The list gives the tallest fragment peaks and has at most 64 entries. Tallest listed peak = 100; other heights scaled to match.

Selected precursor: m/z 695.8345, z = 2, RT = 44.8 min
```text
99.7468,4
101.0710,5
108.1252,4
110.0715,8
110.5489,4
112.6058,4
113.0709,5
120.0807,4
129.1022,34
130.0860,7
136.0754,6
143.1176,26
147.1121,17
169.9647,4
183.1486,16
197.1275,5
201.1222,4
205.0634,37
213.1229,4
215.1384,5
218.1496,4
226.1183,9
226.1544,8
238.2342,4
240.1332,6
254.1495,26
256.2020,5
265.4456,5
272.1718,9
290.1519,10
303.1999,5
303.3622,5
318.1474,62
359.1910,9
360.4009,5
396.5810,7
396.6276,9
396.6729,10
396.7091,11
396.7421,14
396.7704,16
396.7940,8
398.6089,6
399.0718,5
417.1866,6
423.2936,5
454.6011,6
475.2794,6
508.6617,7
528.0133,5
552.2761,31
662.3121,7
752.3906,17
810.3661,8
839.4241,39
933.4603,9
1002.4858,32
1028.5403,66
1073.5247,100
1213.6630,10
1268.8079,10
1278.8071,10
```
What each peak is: [(129.1022, "y1-18"), (130.0860, "y1-17"), (136.0754, "Y immonium"), (147.1121, "y1"), (201.1222, "y2-17"), (205.0634, "b2"), (218.1496, "y2"), (254.1495, "b3-64"), (290.1519, "a3"), (318.1474, "b3"), (552.2761, "y5"), (662.3121, "b7-64"), (752.3906, "y7"), (839.4241, "y8"), (1002.4858, "y9"), (1073.5247, "y10")]
Call: M(+15.99)GIAYSSIGNYAK, 99%
PTMs: oxidation on M1 | Calculated mass: 1389.6599 Da | Matched intensity: 52% | Bond coverage: 8 of 12 | Protein: Putative heat shock protein 70 (Hsp70)-interacting protein (A0A3Q0KH17) | Protein positions: 157-169

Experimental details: The sample comes from Schistosoma mansoni. Sample details: material: esophageal fragment of adult worm; time: adult, 45 days after mouse infection. The digestion used trypsin. Run on Q Exactive HF.